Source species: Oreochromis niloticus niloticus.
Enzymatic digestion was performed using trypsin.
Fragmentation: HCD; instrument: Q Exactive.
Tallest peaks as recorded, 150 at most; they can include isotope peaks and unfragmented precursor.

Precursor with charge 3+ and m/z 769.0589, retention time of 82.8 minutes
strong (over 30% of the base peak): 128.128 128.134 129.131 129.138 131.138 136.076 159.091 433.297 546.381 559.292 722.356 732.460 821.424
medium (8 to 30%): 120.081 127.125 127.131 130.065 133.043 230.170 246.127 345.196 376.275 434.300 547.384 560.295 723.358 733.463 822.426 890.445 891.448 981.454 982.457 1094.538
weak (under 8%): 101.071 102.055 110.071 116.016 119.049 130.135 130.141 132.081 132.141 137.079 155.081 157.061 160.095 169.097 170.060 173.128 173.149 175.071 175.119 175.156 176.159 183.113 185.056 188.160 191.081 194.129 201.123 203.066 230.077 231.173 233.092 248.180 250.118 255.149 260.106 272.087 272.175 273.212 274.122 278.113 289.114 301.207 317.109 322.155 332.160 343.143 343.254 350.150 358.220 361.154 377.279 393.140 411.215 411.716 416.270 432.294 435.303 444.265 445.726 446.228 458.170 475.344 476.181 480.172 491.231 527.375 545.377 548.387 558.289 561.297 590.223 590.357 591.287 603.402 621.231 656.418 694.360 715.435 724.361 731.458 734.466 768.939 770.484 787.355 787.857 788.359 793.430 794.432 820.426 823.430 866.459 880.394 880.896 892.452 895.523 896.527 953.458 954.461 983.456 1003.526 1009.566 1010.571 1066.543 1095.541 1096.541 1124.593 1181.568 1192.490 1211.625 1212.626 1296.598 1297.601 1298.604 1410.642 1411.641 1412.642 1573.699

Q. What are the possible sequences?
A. (tmt)-DVDYVC(cam)ISDNYWLGK(tmt)
Probability correct: 0.99

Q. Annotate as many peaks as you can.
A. 433.297 = y2 | 546.381 = y3 | 131.138 = reporter ion | 821.424 = b5 | 129.138 = reporter ion | 129.131 = reporter ion | 722.356 = b4 | 559.292 = b3 | 136.076 = immonium Y | 128.134 = reporter ion | 159.091 = immonium W | 128.128 = reporter ion | 732.460 = y4 | 981.454 = b6 | 230.170 = whole tag | 133.043 = immonium C(cam) | 127.131 = reporter ion | 376.275 = y1 | 127.125 = reporter ion | 822.426 = b5 isotope | 434.300 = y2 isotope | 547.384 = y3 isotope | 723.358 = b4 isotope | 982.457 = b6 isotope | 733.463 = y4 isotope | 246.127 = C(cam)I-CO internal | 560.295 = b3 isotope | 345.196 = b1 | 1094.538 = b7 | 317.109 = SDN internal | 793.430 = a5 | 953.458 = a6 | 274.122 = C(cam)I internal | 480.172 = SDNY internal | 230.077 = DN internal | 1410.642 = b10 | 983.456 = b6 2nd isotope | 1095.541 = b7 isotope | 203.066 = SD internal | 444.265 = b2 | 1296.598 = b9 | 895.523 = y5 | 377.279 = y1 isotope | 250.118 = NY-CO internal | 130.135 = reporter ion | 201.123 = IS internal | 694.360 = a4 | 823.430 = b5 2nd isotope | 160.095 = immonium W isotope | 1297.601 = b9 isotope | 724.361 = b4 2nd isotope | 1411.641 = b10 isotope | 278.113 = NY internal | 361.154 = C(cam)IS internal | 416.270 = a2 | 1211.625 = y8 | 1181.568 = b8 | 137.079 = immonium Y isotope | 954.461 = a6 isotope | 715.435 = y4-NH3 | 183.113 = IS-H2O internal | 231.173 = whole tag isotope | 130.141 = reporter ion | 548.387 = y3 2nd isotope | 794.432 = a5 isotope | 393.140 = DNY internal | 322.155 = YW-CO internal | 343.143 = C(cam)IS-H2O internal | 1009.566 = y6 | 132.141 = reporter ion isotope | 734.466 = y4 2nd isotope | 435.303 = y2 2nd isotope | 896.527 = y5 isotope | 476.181 = C(cam)ISD internal | 350.150 = YW internal | 1066.543 = a7 | 1412.642 = b10 2nd isotope | 175.071 = SD-CO internal | 561.297 = b3 2nd isotope | 358.220 = y4-NH3^2+ | 1124.593 = y7 | 1212.626 = y8 isotope | 185.056 = SD-H2O internal | 260.106 = VC(cam) internal | 1298.604 = b9 2nd isotope | 1096.541 = b7 2nd isotope | 1010.571 = y6 isotope | 1573.699 = b11 | 173.128 = IS-CO internal

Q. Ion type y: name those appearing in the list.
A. y1, y2, y3, y4, y5, y6, y7 and y8.

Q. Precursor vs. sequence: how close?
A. The error is +2.0 ppm, given a calculated m/z of 769.0573.

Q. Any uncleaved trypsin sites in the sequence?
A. No site was missed.

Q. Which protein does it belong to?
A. Cytosolic non-specific dipeptidase (CNDP2, A0A669AXA1), residues 198 to 212.